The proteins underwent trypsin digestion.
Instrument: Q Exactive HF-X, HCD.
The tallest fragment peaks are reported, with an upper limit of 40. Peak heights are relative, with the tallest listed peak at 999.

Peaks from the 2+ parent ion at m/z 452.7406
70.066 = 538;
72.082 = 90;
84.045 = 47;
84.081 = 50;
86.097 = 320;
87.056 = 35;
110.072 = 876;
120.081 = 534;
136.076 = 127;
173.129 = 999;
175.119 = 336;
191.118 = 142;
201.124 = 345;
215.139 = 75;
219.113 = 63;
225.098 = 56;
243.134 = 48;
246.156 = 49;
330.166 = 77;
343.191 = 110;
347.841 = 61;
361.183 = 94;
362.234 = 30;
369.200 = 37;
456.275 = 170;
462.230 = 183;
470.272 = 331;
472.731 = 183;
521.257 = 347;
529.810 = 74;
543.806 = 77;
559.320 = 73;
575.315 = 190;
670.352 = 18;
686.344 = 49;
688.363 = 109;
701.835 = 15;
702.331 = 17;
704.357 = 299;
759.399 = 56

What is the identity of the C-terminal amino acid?
It is arginine (R).

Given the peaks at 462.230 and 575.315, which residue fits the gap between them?
Difference 113.085, in line with leucine or isoleucine (L/I) (residue mass 113.084).

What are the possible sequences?
SLEITGER [near certain]

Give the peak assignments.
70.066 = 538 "unknown";
72.082 = 90 "unknown";
84.045 = 47 "Imm-E-H2O";
84.081 = 50 "unknown";
86.097 = 320 "Imm-L/I";
87.056 = 35 "unknown";
110.072 = 876 "unknown";
120.081 = 534 "unknown";
136.076 = 127 "unknown";
173.129 = 999 "a2";
175.119 = 336 "y1";
191.118 = 142 "unknown";
201.124 = 345 "b2";
215.139 = 75 "unknown";
219.113 = 63 "unknown";
225.098 = 56 "unknown";
243.134 = 48 "unknown";
246.156 = 49 "unknown";
330.166 = 77 "b3";
343.191 = 110 "unknown";
347.841 = 61 "unknown";
361.183 = 94 "y3";
362.234 = 30 "unknown";
369.200 = 37 "unknown";
456.275 = 170 "unknown";
462.230 = 183 "y4";
470.272 = 331 "unknown";
472.731 = 183 "unknown";
521.257 = 347 "unknown";
529.810 = 74 "unknown";
543.806 = 77 "unknown";
559.320 = 73 "unknown";
575.315 = 190 "y5";
670.352 = 18 "unknown";
686.344 = 49 "y6-H2O";
688.363 = 109 "unknown";
701.835 = 15 "unknown";
702.331 = 17 "unknown";
704.357 = 299 "y6";
759.399 = 56 "unknown"

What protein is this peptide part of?
Zinc finger CCCH domain-containing protein 13 (Zc3h13, E9Q784), residues 1305 to 1312.

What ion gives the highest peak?
m/z 173.129 is assigned as a2, that is, the first 2 residues (SL), charge 1+, minus CO.

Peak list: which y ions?
y1, y3, y4, y5 and y6.